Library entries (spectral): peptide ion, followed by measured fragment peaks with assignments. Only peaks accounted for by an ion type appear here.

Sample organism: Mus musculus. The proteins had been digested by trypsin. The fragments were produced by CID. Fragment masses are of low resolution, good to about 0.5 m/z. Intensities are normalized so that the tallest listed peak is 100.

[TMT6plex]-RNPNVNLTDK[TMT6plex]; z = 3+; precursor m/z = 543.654
250.75;8 [b2^2]
356.39;10 [b4^2]
376.31;45 [y1]
377.34;2 [y1 M+1]
386.21;2 [b1]
405.74;9 [b5^2]
462.82;44 [b6^2]
491.23;26 [y2]
492.20;3 [y2 M+1]
500.39;7 [b2]
510.69;11 [b7-NH3^2 or b7-H2O^2]
519.33;35 [b7^2]
537.99;100 [prec-H2O^3]
569.78;12 [b8^2]
592.20;43 [y3]
593.33;4 [y3 M+1]
627.32;76 [b9^2]
705.42;18 [y4]
711.27;3 [b4]
810.35;5 [b5]
819.31;15 [y5]
820.37;3 [y5 M+1]
918.43;2 [y6]
924.36;5 [b6]
1129.47;5 [y8]
Certainty: high

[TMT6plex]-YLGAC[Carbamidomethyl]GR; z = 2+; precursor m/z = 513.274
175.15;7 [y1]
215.02;8 [y2-NH3]
232.11;5 [y2]
393.17;39 [b1]
463.05;9 [y4]
478.15;54 [a2]
504.39;100 [prec-H2O^2]
506.24;24 [b2]
520.14;39 [y5]
563.29;17 [b3]
633.27;53 [y6]
794.27;32 [b5]
851.32;22 [b6]
Certainty: fairly high

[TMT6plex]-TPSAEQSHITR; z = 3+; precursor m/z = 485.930
175.19;4 [y1]
276.23;12 [y2]
331.24;4 [b1]
389.35;18 [y3]
390.31;2 [y3 M+1]
465.65;10 [b7^2]
471.44;14 [y8^2]
480.14;100 [prec-H2O^3]
497.29;9 [b3-H2O]
498.38;2 [b3-H2O M+1]
515.33;9 [b3]
526.23;19 [y4]
527.10;4 [y4 M+1]
534.46;11 [b8^2]
586.33;26 [b4]
587.31;4 [b4 M+1]
590.89;9 [b9^2]
715.36;21 [b5]
716.31;3 [b5 M+1]
741.35;13 [y6]
930.46;4 [b7]
Certainty: high